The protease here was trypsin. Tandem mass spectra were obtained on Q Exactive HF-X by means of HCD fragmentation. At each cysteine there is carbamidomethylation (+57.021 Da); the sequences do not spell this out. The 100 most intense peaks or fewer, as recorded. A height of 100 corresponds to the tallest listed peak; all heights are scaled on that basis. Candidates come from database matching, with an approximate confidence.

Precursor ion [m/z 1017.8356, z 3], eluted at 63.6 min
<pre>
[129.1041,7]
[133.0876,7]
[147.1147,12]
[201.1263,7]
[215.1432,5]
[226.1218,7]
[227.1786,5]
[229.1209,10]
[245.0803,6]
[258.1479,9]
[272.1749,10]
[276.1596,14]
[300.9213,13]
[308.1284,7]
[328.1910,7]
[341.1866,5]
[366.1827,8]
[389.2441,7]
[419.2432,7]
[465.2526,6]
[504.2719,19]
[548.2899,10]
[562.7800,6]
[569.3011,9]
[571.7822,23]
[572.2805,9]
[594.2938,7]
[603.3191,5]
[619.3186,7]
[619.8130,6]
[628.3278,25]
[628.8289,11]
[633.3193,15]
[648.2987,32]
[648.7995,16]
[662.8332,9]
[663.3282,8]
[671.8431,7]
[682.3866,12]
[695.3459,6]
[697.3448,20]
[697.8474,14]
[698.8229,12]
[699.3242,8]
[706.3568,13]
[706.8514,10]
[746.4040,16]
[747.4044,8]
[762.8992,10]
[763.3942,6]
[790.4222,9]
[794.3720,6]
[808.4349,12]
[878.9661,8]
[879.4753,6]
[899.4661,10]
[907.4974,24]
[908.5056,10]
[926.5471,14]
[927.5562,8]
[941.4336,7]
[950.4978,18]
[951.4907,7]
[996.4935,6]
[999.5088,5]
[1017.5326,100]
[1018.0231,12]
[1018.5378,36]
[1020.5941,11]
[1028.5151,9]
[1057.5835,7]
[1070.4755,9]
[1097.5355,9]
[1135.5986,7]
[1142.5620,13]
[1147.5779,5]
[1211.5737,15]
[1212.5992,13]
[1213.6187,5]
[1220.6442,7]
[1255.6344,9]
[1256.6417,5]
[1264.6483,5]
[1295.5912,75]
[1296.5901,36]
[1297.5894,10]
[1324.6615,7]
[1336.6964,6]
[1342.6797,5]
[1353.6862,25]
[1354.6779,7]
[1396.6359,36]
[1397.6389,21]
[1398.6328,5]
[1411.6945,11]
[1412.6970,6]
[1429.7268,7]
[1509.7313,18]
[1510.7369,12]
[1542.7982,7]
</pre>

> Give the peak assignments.
y2 at 272.1749; y3 at 419.2432; y4 at 548.2899; y7 at 941.4336; y8 at 1070.4755; y10 at 1295.5912; y10²⁺ at 648.2987; y11 at 1396.6359; y11²⁺ at 698.8229; y12 at 1509.7313; b8 at 899.4661; b9 at 1028.5151; b10 at 1142.5620; b10²⁺ at 571.7822; b11 at 1255.6344; b11²⁺ at 628.3278; b12 at 1342.6797; b12²⁺ at 671.8431; b14 at 1542.7982; b16²⁺ at 878.9661; b10-H2O²⁺ at 562.7800; b11-H2O²⁺ at 619.3186; b12-H2O at 1324.6615; b12-H2O²⁺ at 662.8332; b13-H2O at 1411.6945; b13-H2O²⁺ at 706.3568; b14-H2O²⁺ at 762.8992; internal IS at 201.1263; internal IT at 215.1432; internal PQ at 226.1218; internal II at 227.1786; internal VE at 229.1209; internal DE at 245.0803; b10²⁺+i at 572.2805; b11²⁺+i at 628.8289; y10²⁺+i at 648.7995; y11²⁺+i at 699.3242; b14-H2O²⁺+i at 763.3942; b16²⁺+i at 879.4753; b11+i at 1256.6417; y10+i at 1296.5901; y10+2i at 1297.5894; y11+i at 1397.6389; y11+2i at 1398.6328; b13-H2O+i at 1412.6970; y12+i at 1510.7369

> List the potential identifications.
  ETADRLNVENISSIITPQEFMDEFPR: good

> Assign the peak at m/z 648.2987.
m/z 648.2987 represents y10²⁺, namely the last 10 residues (PQEFMDEFPR), charge 2+.

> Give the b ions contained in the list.
b8, b9, b10, b11, b12, b14 and b16.

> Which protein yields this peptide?
asparagine synthase (glutamine-hydrolyzing) (asnB, A0AAW8RFJ6, Carnobacterium divergens), residues 304 to 329.

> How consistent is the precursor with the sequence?
The error is +6.4 ppm relative to the theoretical m/z of 1017.8291.